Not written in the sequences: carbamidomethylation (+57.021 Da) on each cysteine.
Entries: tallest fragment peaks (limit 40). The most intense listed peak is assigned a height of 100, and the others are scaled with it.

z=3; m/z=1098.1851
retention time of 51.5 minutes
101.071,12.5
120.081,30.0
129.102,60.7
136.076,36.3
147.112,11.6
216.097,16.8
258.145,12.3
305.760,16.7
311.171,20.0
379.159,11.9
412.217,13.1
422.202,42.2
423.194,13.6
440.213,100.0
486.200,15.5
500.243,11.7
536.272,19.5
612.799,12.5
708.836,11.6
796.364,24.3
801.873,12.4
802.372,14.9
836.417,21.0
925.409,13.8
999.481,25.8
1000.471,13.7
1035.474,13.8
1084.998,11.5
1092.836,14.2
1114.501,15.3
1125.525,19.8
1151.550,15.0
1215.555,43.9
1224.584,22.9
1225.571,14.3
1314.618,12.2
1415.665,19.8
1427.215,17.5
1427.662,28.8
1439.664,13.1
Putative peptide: (-17.03)-QAKEPCVESLVSQYFQTVTDYGKDLM(+15.99)EK
Confidence: very high
Runners-up: none found
Molecular formula: C144H222N34O50S2
Theoretical neutral mass: 3291.5315 Da
Error: +0.6 ppm
Intensity explained: 83%
Bond coverage: 17 of 27
Protein match: Apolipoprotein A-II (APOA2, P02652)
Species: Homo sapiens
Order not shown by the fragments: Q1-K3, P5-V7, S9-L10, S12-Q13, F15-Q16, G22-D24, M26-E27
Fragment matches:
y1	147.112
y3	423.194
y4	536.272
y7	836.417
y8	999.481
y8++	500.243
y9	1114.501
y10	1215.555
y11	1314.618
y12	1415.665
b3	311.171
b4	440.213
b7	796.364
b8	925.409
b10	1125.525
b11	1224.584
b11++	612.799
b13	1439.664
b14++	801.873
y1-H2O	129.102
y2-H2O	258.145
y10-CH4SO	1151.550
b4-H2O	422.202
a4	412.217
int(SQ)	216.097
int(SQY)	379.159
int(EPCV)	486.200
imm Q	101.071
imm F	120.081
imm Y	136.076
b14++ isotope	802.372

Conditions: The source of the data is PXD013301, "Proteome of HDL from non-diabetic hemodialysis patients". The sample derives from Homo sapiens. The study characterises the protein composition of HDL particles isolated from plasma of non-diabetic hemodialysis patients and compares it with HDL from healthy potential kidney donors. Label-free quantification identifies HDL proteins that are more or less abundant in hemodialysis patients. The sample: material: HDL from plasma; clinical group: healthy control (potential kidney donor). The protease used was trypsin. Data acquired on Q Exactive.